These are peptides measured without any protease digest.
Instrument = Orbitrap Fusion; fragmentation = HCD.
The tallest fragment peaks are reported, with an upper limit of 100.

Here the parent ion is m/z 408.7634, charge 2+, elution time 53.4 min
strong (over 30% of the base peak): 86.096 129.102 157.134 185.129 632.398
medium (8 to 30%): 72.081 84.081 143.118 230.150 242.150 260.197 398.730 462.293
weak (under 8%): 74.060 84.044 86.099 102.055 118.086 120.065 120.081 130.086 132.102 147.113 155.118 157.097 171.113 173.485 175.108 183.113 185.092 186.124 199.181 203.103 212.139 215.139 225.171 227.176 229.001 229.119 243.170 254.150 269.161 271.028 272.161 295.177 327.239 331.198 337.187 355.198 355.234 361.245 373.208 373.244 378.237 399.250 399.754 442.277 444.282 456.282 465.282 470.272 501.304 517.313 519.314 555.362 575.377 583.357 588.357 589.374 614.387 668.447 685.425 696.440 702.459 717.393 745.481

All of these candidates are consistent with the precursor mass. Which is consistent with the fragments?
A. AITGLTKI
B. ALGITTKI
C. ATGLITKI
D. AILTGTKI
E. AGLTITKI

Selected: B, ALGITTKI.

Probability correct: 0.99
Marked peaks: imm(T) (74.060), imm(K-NH3) (84.081), imm(L/I) (86.096), y1 (132.102), internal LG-CO (143.118), a2 (157.134), internal LG (171.113), internal TT-CO (175.108), internal TT-H2O (185.092), b2 (185.129), internal TT (203.103), internal TK-H2O (212.139), internal IT (215.139), internal TK (230.150), b3 (242.150), y2-NH3 (243.170), internal GIT-H2O (254.150), y2 (260.197), internal GIT (272.161), a4 (327.239), internal TTK (331.198), b4 (355.234), y3 (361.245), internal GITT (373.208), y7++ (373.244), parent-H2O++ (399.754), y4-H2O (444.282), b5 (456.282), y4 (462.293), y5 (575.377), y6-H2O (614.387), y6 (632.398), b7 (685.425), y7 (745.481)